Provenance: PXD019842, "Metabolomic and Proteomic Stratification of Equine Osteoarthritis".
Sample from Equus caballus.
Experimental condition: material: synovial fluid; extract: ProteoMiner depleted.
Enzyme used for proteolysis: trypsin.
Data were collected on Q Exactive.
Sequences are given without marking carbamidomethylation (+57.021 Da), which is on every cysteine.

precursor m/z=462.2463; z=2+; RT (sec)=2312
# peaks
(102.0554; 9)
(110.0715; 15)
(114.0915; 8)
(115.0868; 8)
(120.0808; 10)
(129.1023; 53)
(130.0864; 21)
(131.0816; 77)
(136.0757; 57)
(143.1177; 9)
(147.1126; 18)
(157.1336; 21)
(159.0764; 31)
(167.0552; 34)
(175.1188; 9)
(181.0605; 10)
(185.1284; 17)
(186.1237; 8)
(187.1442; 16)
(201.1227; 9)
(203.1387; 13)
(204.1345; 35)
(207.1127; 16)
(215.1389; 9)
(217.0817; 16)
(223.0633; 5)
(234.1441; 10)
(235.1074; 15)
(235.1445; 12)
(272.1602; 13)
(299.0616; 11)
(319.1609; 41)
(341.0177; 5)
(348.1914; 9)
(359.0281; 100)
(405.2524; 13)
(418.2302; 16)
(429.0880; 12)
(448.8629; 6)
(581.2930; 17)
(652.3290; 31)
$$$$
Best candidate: SALAYVDGK
Probability: 0.99
PTMs: none; Formula: C41H66N10O14; Monoisotopic mass: 922.4760 Da; Mass error: +2.2 ppm; Intensity explained: 59%; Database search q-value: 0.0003; Protein match: Protein kinase C-binding protein NELL2 (NELL2, A0A3Q2I2D6); Residues: 368-376; Species: Equus caballus; Precursor neutral mass: 922.478 Da
Marked peaks: 129.1023 = y1-H2O | 130.0864 = y1-NH3 | 131.0816 = a2 | 136.0757 = immonium Y | 147.1126 = y1 | 157.1336 = AL-CO internal | 159.0764 = b2 | 185.1284 = AL internal | 186.1237 = y2-H2O | 204.1345 = y2 | 207.1127 = AY-CO internal | 235.1074 = AY internal | 272.1602 = b3 | 319.1609 = y3 | 348.1914 = LAY internal | 418.2302 = y4 | 581.2930 = y5 | 652.3290 = y6